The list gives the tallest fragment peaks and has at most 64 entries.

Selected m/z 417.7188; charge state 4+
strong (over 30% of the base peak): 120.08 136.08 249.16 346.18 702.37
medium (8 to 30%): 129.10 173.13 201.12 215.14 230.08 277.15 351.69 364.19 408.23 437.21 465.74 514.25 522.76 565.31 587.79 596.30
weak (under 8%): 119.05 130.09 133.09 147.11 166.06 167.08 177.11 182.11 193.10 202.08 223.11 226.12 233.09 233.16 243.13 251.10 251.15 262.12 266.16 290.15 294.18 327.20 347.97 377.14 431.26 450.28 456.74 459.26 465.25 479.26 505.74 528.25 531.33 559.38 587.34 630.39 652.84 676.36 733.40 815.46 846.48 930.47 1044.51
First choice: LYSLFNDIHKFRD (very strong, 99%)
Calculated monoisotopic mass: 1666.8467 Da
Error: -0.4 ppm
Bond coverage: 10 of 12
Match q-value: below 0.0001
Source protein: CCN family member 1 (Ccn1, P18406)
Stretches of unproven order: L1-Y2, R12-D13
Peak assignments: 120.08 immonium F, 136.08 immonium Y, 173.13 internal-SL-CO, 201.12 internal-SL, 202.08 internal-ND-CO, 223.11 internal-YS-CO, 230.08 internal-ND, 233.09 internal-YS-H2O, 249.16 a2, 251.10 internal-YS, 251.15 internal-IH, 262.12 internal-FN, 266.16 internal-HK, 277.15 b2, 290.15 y2, 346.18 b3-H2O, 351.69 y5^2, 364.19 b3, 377.14 internal-FND, 408.23 y6^2, 437.21 y3, 456.74 y7-H2O^2, 459.26 b4-H2O, 465.74 y7^2, 514.25 y8-NH3^2, 522.76 y8^2, 565.31 y4, 587.79 y9-NH3^2, 596.30 y9^2, 652.84 y10^2, 702.37 y5, 815.46 y6, 930.47 y7

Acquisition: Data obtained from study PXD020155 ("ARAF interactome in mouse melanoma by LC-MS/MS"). Species sampled: Mus musculus. The study asks which proteins bind ARAF in NRAS-mutated mouse melanoma cells. Endogenous ARAF was immunoprecipitated from ARAF-only cells (BRAF and CRAF double knockout, 5 replicates) and from control cells with shRNA knockdown of ARAF (4 replicates). The immune complexes were compared by label-free quantitative LC-MS/MS. The sample: strain: NRAS-mutated mouse melanoma cells; material: cultured melanoma cells; medium: HAM F-12 with 10% fetal bovine serum; extract: anti-ARAF immunoprecipitation, on-bead tryptic digest. Protease for the digest: trypsin. Mass spectrometer: Q Exactive HF-X. Fragmentation method: HCD.